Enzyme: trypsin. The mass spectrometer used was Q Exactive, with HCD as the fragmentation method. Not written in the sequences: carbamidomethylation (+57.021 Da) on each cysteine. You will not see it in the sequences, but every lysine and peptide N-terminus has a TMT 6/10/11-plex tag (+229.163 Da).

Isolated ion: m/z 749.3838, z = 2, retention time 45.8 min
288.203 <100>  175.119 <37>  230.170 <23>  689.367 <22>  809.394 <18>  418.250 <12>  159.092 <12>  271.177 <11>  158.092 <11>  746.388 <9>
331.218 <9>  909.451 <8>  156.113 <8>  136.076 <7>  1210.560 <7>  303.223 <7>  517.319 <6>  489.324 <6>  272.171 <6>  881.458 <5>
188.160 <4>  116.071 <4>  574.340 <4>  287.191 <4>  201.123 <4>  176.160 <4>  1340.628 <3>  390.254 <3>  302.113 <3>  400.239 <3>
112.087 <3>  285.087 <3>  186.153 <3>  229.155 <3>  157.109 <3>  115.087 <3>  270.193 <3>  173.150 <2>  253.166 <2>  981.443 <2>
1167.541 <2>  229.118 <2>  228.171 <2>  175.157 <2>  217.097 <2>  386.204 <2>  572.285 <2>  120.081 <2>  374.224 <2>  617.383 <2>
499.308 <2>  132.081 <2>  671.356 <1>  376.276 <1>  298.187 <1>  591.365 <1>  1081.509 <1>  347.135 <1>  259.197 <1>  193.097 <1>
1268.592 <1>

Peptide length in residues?
Residue count: 11.

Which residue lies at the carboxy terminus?
Arginine (R)

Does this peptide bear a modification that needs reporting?
Nope.

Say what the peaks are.
175.12: y1 +R, 288.20: y2 +L, 809.39: y6, 981.44: y8 +GD, 1167.54: y10 +SV, 331.22: b1 +T, 418.25: b2 +S, 517.32: b3 +V, 574.34: b4 +G, 689.37: b5 +D, 746.39: b6 +G, 909.45: b7 +Y, 1210.56: b9 +WD, 157.11: y1-H2O, 158.09: y1-NH3, 270.19: y2-H2O, 271.18: y2-NH3, 386.20: y3-NH3, 572.29: y4-NH3, 400.24: b2-H2O, 499.31: b3-H2O, 671.36: b5-H2O, 303.22: a1, 390.25: a2, 489.32: a3, 881.46: a7, 201.12: int DL-CO, 229.12: int DL, 302.11: int WD, 112.09: imm R-NH3, 136.08: imm Y, 159.09: imm W, 230.17: tag ion

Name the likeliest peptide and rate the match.
TSVGDGYWDLR
Certainty: 99%
Alternatives: n/a

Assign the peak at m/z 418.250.
Assignment for m/z 418.250: b2, i.e. the first 2 residues (TS), charge 1+.

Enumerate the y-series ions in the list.
y1, y2, y6, y8 and y10.